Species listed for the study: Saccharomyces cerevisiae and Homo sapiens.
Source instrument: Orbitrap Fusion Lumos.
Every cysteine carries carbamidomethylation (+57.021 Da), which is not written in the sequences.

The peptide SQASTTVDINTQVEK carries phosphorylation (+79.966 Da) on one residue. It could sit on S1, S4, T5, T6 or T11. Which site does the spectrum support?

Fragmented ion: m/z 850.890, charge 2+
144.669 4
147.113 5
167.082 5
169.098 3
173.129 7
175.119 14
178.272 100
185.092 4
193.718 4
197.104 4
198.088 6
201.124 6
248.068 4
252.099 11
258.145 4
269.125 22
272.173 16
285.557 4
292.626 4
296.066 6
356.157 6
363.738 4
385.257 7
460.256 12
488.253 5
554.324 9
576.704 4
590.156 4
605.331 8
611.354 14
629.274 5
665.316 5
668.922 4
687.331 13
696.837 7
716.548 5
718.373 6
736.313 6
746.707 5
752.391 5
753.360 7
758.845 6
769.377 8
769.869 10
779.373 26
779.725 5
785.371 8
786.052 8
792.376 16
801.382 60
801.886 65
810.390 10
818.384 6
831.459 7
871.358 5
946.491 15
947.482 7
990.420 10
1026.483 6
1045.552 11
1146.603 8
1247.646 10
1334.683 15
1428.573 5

Site: S1. Peptide: S(+79.97)QASTTVDINTQVEK. The assignment to S1 agrees with b2 at 296.066 and y12 at 1334.683, while the assignment to S4 does not. A fit to b2 at 296.066, y11 at 1247.646 and y12 at 1334.683 is obtained with S1 and not with T5. Localization to S1 is in line with y10 at 1146.603, y11 at 1247.646 and y12 at 1334.683; localization to T6 is not.

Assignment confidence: 99%
Ions assigned:
m/z 269.125: b3-98
m/z 946.491: y8
m/z 1334.683: y12
m/z 1045.552: y9
m/z 1247.646: y11
m/z 1146.603: y10
m/z 947.482: y8 isotope
m/z 831.459: y7
m/z 198.088: b2-98
m/z 718.373: y6
m/z 296.066: b2
m/z 356.157: b4-98
m/z 147.113: y1
m/z 258.145: y2-18